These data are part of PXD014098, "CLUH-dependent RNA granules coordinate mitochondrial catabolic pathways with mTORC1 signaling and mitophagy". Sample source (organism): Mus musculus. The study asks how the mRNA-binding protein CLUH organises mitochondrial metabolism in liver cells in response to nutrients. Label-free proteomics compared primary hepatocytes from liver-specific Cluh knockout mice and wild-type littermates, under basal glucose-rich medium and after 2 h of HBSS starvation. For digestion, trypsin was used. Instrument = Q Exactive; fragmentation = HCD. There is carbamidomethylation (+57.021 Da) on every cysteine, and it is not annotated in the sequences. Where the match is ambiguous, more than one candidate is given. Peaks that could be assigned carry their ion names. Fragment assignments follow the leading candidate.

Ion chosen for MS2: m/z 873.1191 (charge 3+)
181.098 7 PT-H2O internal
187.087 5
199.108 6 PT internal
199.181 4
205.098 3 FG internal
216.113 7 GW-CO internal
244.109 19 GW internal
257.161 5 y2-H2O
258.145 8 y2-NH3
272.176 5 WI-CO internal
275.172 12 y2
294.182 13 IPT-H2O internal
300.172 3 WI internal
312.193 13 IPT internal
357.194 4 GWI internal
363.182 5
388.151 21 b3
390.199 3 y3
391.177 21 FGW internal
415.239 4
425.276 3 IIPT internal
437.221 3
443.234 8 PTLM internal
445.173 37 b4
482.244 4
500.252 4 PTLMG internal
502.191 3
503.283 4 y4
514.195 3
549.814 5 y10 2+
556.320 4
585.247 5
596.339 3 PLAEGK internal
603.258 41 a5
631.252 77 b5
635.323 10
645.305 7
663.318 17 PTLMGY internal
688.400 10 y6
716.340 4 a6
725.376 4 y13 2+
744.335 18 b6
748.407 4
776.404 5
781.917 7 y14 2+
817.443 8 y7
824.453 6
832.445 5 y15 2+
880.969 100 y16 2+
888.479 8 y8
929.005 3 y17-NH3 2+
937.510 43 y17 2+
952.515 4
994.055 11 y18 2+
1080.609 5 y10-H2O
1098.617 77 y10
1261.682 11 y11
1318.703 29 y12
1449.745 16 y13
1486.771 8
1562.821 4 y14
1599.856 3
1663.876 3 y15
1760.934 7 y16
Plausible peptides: {"(pyro)-QEFGWIIPTLMGYPLAEGKLDQK": "99%"}
Modified residues: cyclisation to pyroglutamate on the N-terminus; Formula: C123H185N27O34S; Explained intensity: 89%; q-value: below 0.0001; Protein: Carboxylesterase 1D (Ces1d, Q8VCT4); Position in protein: 352-374; Measured neutral mass: 2616.335 Da; Residues whose order the peaks leave open: Q1-F3, P14-L15, G18-K19, Q22-K23